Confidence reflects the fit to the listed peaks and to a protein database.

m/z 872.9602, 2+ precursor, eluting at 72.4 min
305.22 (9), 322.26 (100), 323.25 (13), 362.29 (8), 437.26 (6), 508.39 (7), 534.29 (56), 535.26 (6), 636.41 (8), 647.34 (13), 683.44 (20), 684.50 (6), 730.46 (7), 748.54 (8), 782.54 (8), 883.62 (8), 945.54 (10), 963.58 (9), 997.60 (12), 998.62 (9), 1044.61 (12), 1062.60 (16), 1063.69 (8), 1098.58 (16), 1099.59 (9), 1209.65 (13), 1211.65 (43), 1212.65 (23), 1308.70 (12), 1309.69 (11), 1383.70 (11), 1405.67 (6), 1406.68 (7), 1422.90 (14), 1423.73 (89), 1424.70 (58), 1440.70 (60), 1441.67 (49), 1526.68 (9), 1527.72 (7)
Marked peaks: y2 322.26, b11 1423.73, b11 M+1 1424.70, b3 534.29, y10 1211.65, y10 M+1 1212.65, y5 683.44, y9 1098.58, b8 1062.60, b9 1209.65, b4 647.34, b10 1308.70, y8 997.60, b8-H2O 1044.61, y12 1383.70, b7-H2O 945.54, y2-NH3 305.22, y8 M+1 998.62, y9 M+1 1099.59, b7 963.58, y6 782.54, y7 883.62, b1 362.29, b5 748.54, b8 M+1 1063.69, b11-NH3 1406.68, b5-H2O 730.46, y3 437.26, b11-H2O 1405.67, y5 M+1 684.50, b3 M+1 535.26
Best candidate: [+304.2054]-GGDLTNTVFVDFR
Probability correct: 99%
PTMs: an iTRAQ 8-plex tag on the N-terminus; Precursor mass error: -2.3 ppm; Cleavages seen: 10 of 12; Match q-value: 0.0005; Observed mass: 1743.906 Da; Residues the ladder does not order: G2-D3, F12-R13

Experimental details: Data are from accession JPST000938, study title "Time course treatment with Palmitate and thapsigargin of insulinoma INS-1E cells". The sample analysed here came from Rattus rattus. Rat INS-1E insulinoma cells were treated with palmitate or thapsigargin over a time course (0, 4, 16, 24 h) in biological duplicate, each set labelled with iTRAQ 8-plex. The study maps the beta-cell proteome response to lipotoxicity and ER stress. Proteins digested, iTRAQ 8-plex labelled, pooled, fractionated by liquid chromatography (fractions each run separately), analysed by LC-MS/MS on LTQ Orbitrap Velos. The sample: material: INS-1E insulinoma cells; strain: INS-1E. Digestion enzyme: trypsin. These are CID spectra acquired on LTQ Orbitrap Velos. Low-resolution MS/MS; allow 0.5 m/z on fragment masses.